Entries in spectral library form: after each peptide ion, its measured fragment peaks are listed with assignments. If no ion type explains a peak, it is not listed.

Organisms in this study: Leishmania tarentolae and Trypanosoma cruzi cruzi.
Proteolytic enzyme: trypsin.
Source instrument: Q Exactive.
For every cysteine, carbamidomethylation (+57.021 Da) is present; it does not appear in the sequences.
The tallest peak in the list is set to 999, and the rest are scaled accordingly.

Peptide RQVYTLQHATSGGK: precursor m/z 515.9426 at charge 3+
110.072=999 <immonium H>
129.103=330 <y1-H2O+>
130.086=211 <y1-NH3+>
136.076=212 <immonium Y>
147.113=160 <y1+>
204.135=76 <y2+>
209.103=108 <int(HA)>
261.156=75 <y3+>
348.188=125 <y4+>
356.243=54 <a3+>
384.237=116 <b3+>
449.237=189 <y5+>
520.272=311 <y6+>
547.295=105 <b4+>
630.338=143 <b5-H2O+>
648.346=227 <b5+>
657.333=162 <y7+>
761.433=183 <b6+>
768.365=56 <y8-NH3+>
861.491=63 <a7+>
889.490=239 <b7+>
Certainty: 99%

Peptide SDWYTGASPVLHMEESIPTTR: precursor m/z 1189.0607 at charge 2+
175.119=117 <y1+>
389.146=485 <b3+>
474.267=999 <y4+>
552.210=125 <b4+>
653.257=134 <b5+>
674.381=171 <y6+>
781.305=120 <b7+>
803.430=117 <y7+>
850.345=141 <b8-H2O+>
932.469=204 <y8+>
1063.515=253 <y9+>
1200.565=419 <y10+>
1313.653=198 <y11+>
1314.637=201 <b12+>
1509.776=751 <y13+>
1596.824=394 <y14+>
1667.852=141 <y15+>
1724.864=238 <y16+>
1825.906=217 <y17+>
1903.870=161 <b17+>
Certainty: 99%